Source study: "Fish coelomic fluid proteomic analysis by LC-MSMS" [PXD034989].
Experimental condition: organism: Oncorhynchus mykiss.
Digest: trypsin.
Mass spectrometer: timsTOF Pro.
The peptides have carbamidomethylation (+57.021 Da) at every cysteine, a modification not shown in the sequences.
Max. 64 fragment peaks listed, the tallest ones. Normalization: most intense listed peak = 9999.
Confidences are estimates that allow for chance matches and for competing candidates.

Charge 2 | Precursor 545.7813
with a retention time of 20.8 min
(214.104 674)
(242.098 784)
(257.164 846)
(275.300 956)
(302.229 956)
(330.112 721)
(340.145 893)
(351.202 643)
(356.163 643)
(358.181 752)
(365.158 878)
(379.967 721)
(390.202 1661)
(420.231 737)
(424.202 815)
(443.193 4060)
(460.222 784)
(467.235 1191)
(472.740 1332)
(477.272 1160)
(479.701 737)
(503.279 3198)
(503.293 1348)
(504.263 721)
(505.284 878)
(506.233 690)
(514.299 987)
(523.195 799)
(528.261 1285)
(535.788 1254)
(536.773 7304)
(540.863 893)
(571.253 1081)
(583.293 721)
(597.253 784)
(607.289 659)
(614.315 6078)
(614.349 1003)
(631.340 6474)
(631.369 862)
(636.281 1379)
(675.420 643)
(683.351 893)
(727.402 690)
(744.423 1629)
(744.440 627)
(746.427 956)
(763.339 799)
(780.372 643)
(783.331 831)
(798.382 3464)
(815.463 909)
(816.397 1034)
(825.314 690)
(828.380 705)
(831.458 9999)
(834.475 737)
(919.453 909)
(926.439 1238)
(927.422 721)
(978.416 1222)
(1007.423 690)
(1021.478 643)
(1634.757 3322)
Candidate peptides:
* QMSIQLDQK 99%
Theoretical neutral mass: 1089.5488 Da; Precursor error: -0.7 ppm; Bond coverage: 6 of 8
Peak annotations:
(214.104 674) none
(242.098 784) b2-H2O
(257.164 846) none
(275.300 956) none
(302.229 956) none
(330.112 721) b3-NH3
(340.145 893) none
(351.202 643) none
(356.163 643) none
(358.181 752) none
(365.158 878) none
(379.967 721) none
(390.202 1661) y3
(420.231 737) none
(424.202 815) none
(443.193 4060) b4-NH3
(460.222 784) b4
(467.235 1191) none
(472.740 1332) y8-H2O(2+)
(477.272 1160) none
(479.701 737) none
(503.279 3198) y4
(503.293 1348) none
(504.263 721) none
(505.284 878) none
(506.233 690) none
(514.299 987) none
(523.195 799) none
(528.261 1285) none
(535.788 1254) none
(536.773 7304) precursor-H2O(2+)
(540.863 893) none
(571.253 1081) b5-NH3
(583.293 721) none
(597.253 784) none
(607.289 659) none
(614.315 6078) y5-NH3
(614.349 1003) none
(631.340 6474) y5
(631.369 862) none
(636.281 1379) none
(675.420 643) none
(683.351 893) b6-H2O
(727.402 690) y6-NH3
(744.423 1629) y6
(744.440 627) none
(746.427 956) none
(763.339 799) none
(780.372 643) none
(783.331 831) none
(798.382 3464) b7-H2O
(815.463 909) none
(816.397 1034) b7
(825.314 690) none
(828.380 705) none
(831.458 9999) y7
(834.475 737) none
(919.453 909) none
(926.439 1238) b8-H2O
(927.422 721) b8-NH3
(978.416 1222) none
(1007.423 690) none
(1021.478 643) none
(1634.757 3322) none